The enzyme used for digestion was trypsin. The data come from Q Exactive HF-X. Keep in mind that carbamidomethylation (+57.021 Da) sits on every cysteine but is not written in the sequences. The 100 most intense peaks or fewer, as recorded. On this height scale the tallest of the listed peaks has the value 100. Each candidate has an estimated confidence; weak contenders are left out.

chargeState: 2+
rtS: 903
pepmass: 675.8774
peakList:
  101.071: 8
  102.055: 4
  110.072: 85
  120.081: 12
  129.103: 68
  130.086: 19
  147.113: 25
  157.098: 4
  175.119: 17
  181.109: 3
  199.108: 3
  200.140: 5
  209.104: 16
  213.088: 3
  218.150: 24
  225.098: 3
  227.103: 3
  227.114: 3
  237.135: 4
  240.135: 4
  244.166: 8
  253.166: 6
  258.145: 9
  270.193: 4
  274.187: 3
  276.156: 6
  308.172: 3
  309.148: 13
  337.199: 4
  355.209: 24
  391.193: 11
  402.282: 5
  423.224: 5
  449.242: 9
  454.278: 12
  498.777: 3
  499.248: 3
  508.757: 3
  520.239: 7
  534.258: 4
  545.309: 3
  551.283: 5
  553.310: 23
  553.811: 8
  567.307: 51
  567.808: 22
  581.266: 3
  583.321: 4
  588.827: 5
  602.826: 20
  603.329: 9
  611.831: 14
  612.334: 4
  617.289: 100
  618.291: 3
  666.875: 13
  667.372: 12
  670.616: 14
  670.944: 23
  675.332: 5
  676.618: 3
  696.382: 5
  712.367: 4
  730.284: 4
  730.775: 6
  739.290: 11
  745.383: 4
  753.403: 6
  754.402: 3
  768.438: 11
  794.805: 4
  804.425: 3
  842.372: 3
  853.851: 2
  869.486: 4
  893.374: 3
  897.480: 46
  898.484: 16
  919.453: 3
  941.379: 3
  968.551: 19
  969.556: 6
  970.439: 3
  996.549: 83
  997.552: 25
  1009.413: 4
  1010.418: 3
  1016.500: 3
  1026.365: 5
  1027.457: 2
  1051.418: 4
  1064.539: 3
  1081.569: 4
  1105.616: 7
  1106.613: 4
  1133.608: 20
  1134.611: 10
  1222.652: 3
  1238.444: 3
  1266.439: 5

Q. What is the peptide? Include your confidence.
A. IRQQLEEVHAK
How sure: almost certain, 99%

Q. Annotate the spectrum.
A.
Imm-Q: 101.071
Imm-E: 102.055
Imm-H: 110.072
y1-H2O: 129.103
y1-NH3: 130.086
y1: 147.113
internal-HA-CO: 181.109
y2-H2O: 200.140
internal-HA: 209.104
y2: 218.150
internal-VH: 237.135
b2-NH3: 253.166
b2: 270.193
internal-VHA: 308.172
y3-H2O: 337.199
y3: 355.209
b7 2+: 449.242
y4: 454.278
b8 2+: 498.777
internal-QQLE: 499.248
b9 2+: 567.307
b9 2+ isotope: 567.808
y5: 583.321
b10 2+: 602.826
b10 2+ isotope: 603.329
parent-H2O 2+: 666.875
parent-H2O 2+ isotope: 667.372
y6: 712.367
b6: 768.438
a7: 869.486
b7: 897.480
b7 isotope: 898.484
a8: 968.551
a8 isotope: 969.556
b8: 996.549
b8 isotope: 997.552
y9-NH3: 1064.539
y9: 1081.569
a9: 1105.616
a9 isotope: 1106.613
b9: 1133.608
b9 isotope: 1134.611